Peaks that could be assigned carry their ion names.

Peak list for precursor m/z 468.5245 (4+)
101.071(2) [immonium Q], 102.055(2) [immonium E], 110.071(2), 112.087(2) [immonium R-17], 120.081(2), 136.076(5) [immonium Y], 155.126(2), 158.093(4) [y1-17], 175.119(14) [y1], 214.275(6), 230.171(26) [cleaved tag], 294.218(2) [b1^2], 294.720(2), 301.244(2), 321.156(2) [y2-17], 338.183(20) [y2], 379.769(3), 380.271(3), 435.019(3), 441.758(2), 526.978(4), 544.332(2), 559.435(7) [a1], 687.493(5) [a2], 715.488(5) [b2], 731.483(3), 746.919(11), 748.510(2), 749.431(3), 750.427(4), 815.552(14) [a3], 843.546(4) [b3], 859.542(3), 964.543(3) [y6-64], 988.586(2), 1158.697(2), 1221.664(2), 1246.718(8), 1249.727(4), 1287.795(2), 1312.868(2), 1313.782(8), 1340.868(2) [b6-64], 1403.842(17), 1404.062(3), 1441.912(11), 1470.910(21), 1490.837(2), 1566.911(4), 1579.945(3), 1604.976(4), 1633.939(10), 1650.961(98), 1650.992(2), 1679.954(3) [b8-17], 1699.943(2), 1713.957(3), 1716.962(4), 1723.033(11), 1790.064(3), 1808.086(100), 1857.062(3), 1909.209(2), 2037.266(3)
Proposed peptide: [TMT6plex]-K[TMT6plex]QQM[Oxidation]GK[TMT6plex]EYR
Probability correct: 99%
Could also be: none
Error: -0.8 ppm; Matched intensity: 23%; Bond coverage: 5 of 8; Species: Homo sapiens; Neutral mass: 1870.069 Da

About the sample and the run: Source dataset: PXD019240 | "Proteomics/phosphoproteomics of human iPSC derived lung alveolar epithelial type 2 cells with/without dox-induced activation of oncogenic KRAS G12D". Sample source (organism): Homo sapiens. Conditions of this sample: strain: iPSC line with NKX2-1 GFP and SFTPC tdTomato reporters; material: iPSC-derived alveolar epithelial type 2 cells; genotype: doxycycline-inducible KRAS G12D in AAVS1; extract: whole proteome; tmt mix: doxycycline vs vehicle. The protease used was trypsin. What were the spectra measured on? Q Exactive HF-X. Peaks come from MaxQuant's processed lists, in which most multiply charged fragments are given as 1+.